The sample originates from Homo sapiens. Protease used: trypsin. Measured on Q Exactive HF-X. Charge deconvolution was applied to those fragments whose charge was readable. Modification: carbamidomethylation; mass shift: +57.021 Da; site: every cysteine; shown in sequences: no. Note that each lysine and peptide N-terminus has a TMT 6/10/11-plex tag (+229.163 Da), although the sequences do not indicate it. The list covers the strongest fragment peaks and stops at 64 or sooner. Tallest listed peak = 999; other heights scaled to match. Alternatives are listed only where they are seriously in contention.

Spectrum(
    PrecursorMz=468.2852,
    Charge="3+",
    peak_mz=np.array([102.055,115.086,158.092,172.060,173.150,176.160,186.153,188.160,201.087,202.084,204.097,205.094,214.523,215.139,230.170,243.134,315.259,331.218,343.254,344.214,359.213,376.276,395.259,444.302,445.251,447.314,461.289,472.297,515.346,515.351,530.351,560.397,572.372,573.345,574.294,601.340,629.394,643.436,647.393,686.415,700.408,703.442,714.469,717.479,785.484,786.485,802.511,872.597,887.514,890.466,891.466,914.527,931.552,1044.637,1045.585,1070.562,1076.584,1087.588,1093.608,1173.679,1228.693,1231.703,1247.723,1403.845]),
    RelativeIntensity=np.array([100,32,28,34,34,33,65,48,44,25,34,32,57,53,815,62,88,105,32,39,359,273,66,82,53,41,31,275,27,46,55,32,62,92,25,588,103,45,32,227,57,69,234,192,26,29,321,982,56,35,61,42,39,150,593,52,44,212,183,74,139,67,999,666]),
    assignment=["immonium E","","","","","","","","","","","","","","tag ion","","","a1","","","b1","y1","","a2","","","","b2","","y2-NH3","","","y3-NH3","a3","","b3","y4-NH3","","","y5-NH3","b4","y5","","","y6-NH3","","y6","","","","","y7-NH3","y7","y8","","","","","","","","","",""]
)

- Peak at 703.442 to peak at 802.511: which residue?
  For a gap of 99.069, the match is valine (V), with residue mass 99.068.

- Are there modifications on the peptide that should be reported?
  No modification to report.

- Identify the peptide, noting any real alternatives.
  EIEVGGGRK
Estimated confidence: 0.99

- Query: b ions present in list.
  b1, b2, b3 and b4.

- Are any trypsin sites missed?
  Yes; the enzyme missed 1, after R8.